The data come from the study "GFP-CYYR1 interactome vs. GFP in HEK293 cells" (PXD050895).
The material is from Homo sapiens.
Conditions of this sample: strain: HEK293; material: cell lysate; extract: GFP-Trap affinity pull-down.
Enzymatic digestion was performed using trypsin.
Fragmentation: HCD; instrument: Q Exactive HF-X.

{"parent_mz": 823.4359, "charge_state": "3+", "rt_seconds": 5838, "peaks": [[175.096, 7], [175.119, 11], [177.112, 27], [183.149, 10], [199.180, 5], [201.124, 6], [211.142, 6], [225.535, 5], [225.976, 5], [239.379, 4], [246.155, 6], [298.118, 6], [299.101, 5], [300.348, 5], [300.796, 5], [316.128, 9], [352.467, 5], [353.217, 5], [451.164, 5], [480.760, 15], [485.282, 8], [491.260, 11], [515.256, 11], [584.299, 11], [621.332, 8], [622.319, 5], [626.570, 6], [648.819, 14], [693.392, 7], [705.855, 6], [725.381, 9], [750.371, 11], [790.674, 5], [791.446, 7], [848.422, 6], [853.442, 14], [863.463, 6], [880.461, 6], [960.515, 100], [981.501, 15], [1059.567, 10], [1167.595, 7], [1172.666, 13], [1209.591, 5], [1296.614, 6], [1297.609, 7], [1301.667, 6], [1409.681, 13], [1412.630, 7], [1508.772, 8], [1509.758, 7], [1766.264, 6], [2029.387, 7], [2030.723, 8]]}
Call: GVRSDPLQQWELVPIEVFEAR (high, 99%)
Mods: none; Elemental formula: C112H174N30O33; Calculated monoisotopic mass: 2467.2860 Da; Share of listed intensity explained: 62%; Bond coverage: 13 of 20; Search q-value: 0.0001; Species: Homo sapiens; Order taken from the database: G1-D5, P6-L7, V17-E19
Peak identities: y1 175.119, int PL-CO 183.149, int PL 211.142, y2 246.155, int WE-H2O 298.118, int WE 316.128, y8^2 480.760, b9^2 491.260, b5 515.256, b10^2 584.299, y5 621.332, b11^2 648.819, b7 725.381, y6 750.371, b8 853.442, y7 863.463, y8 960.515, b9 981.501, y9 1059.567, b10 1167.595, y10 1172.666, b11 1296.614, b11 13C 1297.609, b13 1508.772